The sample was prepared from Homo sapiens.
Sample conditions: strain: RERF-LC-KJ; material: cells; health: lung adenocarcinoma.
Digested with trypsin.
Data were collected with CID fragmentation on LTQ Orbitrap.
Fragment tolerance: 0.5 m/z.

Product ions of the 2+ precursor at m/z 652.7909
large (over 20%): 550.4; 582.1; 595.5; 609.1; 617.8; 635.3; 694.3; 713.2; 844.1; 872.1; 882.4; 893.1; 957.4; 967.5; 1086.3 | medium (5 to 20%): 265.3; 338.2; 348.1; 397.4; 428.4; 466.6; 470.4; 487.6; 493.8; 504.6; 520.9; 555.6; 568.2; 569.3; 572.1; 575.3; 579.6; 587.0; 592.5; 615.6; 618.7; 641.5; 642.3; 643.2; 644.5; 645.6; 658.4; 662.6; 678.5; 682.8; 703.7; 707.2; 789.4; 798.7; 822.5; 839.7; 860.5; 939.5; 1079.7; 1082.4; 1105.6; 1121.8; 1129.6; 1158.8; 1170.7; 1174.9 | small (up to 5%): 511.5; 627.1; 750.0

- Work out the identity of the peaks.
  m/z 348.1: y3 +ESI
m/z 707.2: y6 +DML
m/z 967.5: y8 +PY
m/z 338.2: b3 +SYS
m/z 713.2: b6 +PYD
m/z 844.1: b7 +M
m/z 957.4: b8 +L
m/z 1086.3: b9 +E
m/z 939.5: b8-H2O

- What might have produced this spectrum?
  {"SYSPYDMLESI": 0.99}

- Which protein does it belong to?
  Annexin A2 (ANXA2, P07355), residues 234 to 244 (shared; other genes: 1).